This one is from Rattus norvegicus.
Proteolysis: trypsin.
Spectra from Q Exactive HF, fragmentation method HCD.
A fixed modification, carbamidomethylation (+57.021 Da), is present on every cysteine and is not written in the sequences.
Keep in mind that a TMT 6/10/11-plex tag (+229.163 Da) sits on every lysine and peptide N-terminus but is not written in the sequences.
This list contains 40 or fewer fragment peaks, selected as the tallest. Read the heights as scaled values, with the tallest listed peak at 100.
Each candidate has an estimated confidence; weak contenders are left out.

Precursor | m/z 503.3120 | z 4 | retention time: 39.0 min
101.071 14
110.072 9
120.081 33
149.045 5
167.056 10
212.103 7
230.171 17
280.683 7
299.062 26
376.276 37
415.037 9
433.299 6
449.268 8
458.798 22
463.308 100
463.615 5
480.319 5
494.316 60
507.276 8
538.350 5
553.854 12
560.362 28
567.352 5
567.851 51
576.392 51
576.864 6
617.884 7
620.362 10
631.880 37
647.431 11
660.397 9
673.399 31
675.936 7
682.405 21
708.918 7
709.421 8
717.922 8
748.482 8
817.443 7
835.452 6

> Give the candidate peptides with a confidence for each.
TKVEAFQTAISK
Probability: 99%

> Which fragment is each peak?
imm(Q) at 101.071, imm(F) at 120.081, cleaved tag at 230.171, y1 at 376.276, b4++ at 458.798, y2 at 463.308, b5++ at 494.316, b6++ at 567.851, y3 at 576.392, b7++ at 631.880, y4 at 647.431, b8-H2O++ at 673.399, b8++ at 682.405, b9-H2O++ at 708.918, b9-H2O++ 13C at 709.421, b9++ at 717.922, y5 at 748.482

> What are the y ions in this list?
y1, y2, y3, y4 and y5.

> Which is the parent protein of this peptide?
Proteasome activator complex subunit 2 (Psme2, Q63798), residues 154 to 165 (other genes whose proteins hold it: 1).

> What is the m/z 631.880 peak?
At m/z 631.880 the ion is b7++, which denotes the first 7 residues (TKVEAFQ), charge 2+.